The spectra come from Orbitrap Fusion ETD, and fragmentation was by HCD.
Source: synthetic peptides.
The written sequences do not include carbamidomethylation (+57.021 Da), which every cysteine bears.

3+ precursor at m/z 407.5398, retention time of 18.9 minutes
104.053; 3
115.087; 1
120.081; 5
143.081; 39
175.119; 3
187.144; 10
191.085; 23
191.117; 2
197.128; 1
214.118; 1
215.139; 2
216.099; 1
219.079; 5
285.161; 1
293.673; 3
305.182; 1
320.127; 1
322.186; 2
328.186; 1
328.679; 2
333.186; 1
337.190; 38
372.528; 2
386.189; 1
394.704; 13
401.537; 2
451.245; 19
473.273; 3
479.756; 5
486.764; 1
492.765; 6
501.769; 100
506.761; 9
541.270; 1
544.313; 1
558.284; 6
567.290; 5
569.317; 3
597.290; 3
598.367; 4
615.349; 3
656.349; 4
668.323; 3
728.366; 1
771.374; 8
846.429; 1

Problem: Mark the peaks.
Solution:
- 175.119: y1
- 333.186: y3
- 293.673: y5²⁺
- 337.190: y6²⁺
- 394.704: y7²⁺
- 451.245: y8²⁺
- 501.769: y9²⁺
- 567.290: y10²⁺
- 219.079: b2
- 320.127: b3
- 569.317: y5-NH3
- 285.161: y5-NH3²⁺
- 656.349: y6-NH3
- 328.186: y6-H2O²⁺
- 328.679: y6-NH3²⁺
- 771.374: y7-NH3
- 386.189: y7-NH3²⁺
- 492.765: y9-H2O²⁺
- 558.284: y10-H2O²⁺
- 191.085: a2
- 401.537: precursor-H2O³⁺
- 187.144: TL-CO internal
- 197.128: TL-H2O internal
- 215.139: TL internal
- 104.053: imm(M)

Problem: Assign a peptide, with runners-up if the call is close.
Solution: SMTLDSPRASR
Assignment confidence: very strong, 99%
Not ruled out: none

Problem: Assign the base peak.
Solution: The ion at m/z 501.769 is y9²⁺, corresponding to the last 9 residues (TLDSPRASR), charge 2+.

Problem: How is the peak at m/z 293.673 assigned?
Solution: The ion at m/z 293.673 is y5²⁺, corresponding to the last 5 residues (PRASR), charge 2+.

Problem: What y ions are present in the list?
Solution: y1, y3, y5, y6, y7, y8, y9 and y10.

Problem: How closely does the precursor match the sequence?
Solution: Referenced to the computed m/z of 407.5399, the error is -0.3 ppm.